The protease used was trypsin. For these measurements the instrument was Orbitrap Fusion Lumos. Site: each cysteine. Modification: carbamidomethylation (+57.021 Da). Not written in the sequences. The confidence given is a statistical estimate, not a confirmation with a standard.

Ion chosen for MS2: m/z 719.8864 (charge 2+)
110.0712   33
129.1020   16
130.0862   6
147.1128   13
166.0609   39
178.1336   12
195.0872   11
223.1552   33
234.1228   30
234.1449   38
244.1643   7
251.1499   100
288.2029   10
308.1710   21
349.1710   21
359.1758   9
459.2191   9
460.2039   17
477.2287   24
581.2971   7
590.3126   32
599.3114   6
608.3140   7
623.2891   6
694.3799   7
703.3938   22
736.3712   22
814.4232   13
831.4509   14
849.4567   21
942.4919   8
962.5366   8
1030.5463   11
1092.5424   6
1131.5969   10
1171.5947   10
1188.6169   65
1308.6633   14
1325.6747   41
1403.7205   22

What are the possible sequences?
LHGTAQQLLQDSK (99%)

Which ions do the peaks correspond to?
y1 at 147.1128 | y2 at 234.1449 | y3 at 349.1710 | y4 at 477.2287 | y5 at 590.3126 | y6 at 703.3938 | y7 at 831.4509 | y9 at 1030.5463 | y10 at 1131.5969 | y11 at 1188.6169 | y12 at 1325.6747 | b2 at 251.1499 | b3 at 308.1710 | b6 at 608.3140 | b7 at 736.3712 | b8 at 849.4567 | b9 at 962.5366 | y1-H2O at 129.1020 | y1-NH3 at 130.0862 | y4-H2O at 459.2191 | y4-NH3 at 460.2039 | y7-NH3 at 814.4232 | y8-NH3 at 942.4919 | y11-NH3 at 1171.5947 | a2 at 223.1552 | int. HG at 195.0872 | imm. H at 110.0712

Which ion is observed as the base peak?
mz=251.1499; ion=b2; description=the first 2 residues (LH), charge 1+